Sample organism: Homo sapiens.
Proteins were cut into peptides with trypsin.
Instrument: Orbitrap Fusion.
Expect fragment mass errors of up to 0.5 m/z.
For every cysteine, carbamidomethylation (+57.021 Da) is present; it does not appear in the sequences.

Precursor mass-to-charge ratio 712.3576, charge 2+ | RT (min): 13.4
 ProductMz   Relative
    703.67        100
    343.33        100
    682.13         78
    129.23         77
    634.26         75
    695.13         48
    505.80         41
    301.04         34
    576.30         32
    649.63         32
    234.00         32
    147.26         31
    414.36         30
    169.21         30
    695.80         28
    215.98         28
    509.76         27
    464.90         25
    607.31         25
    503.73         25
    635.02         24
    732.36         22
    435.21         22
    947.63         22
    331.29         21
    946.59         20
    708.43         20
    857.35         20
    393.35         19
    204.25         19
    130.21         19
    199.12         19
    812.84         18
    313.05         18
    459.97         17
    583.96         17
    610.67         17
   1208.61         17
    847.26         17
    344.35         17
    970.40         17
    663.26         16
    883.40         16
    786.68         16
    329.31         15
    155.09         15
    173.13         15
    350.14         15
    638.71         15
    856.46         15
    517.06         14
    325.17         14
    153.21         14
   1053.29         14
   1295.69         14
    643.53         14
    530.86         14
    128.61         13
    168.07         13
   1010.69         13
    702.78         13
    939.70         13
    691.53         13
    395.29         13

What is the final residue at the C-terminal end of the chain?
It is lysine (K).

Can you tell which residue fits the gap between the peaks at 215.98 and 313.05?
Here the gap is 97.07, a match for proline (P) with its residue mass of 97.05.

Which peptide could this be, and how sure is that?
KSPM[Oxidation]LCGQYPVK (confidence 99%)

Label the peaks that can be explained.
[(147.26, "y_1"), (199.12, "b_2-NH3"), (215.98, "b_2"), (313.05, "b_3"), (325.17, "y_3-H2O"), (343.33, "y_3"), (459.97, "b_4 or b_8++"), (634.26, "y_5"), (691.53, "y_6"), (703.67, "parent-H2O++"), (1208.61, "y_10"), (1295.69, "y_11")]

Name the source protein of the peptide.
Nuclear factor of activated T-cells 5 (NFAT5, O94916), residues 265 to 276.

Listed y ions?
y1, y3, y5, y6, y10 and y11.